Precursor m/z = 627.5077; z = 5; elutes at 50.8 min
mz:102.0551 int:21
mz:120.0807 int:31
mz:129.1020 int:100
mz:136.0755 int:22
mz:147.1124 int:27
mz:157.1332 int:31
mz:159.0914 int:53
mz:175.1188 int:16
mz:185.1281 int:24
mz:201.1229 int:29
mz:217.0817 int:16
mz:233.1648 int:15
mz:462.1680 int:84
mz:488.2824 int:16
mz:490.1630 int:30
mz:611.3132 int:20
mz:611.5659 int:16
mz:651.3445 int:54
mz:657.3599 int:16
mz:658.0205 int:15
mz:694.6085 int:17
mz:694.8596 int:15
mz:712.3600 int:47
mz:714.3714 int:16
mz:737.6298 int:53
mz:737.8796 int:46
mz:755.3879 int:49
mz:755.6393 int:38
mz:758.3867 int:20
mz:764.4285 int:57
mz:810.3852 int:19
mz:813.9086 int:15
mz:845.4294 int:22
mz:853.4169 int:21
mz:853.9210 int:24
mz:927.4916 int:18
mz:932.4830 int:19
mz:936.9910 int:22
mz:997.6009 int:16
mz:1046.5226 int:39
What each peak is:
- y1+, 147.1124
- y7+, 932.4830
- y8+, 1046.5226
- y12++, 758.3867
- y15++, 936.9910
- y16+++, 658.0205
- y1-H2O+, 129.1020
- y13-NH3++, 813.9086
- imm. E, 102.0551
- imm. Y, 136.0755
- imm. W, 159.0914
Candidates, best first:
* VSEADSSNADWVTKQLNEINYEDHKLK, probability 0.60

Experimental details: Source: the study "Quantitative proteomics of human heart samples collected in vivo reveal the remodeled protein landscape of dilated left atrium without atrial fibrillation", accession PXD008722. Sample: Homo sapiens. The sample: material: right atrium biopsy; clinical group: mitral valve regurgitation; fraction: 3. The peptides result from digestion with trypsin. Fragment spectra were generated by HCD and measured on Q Exactive.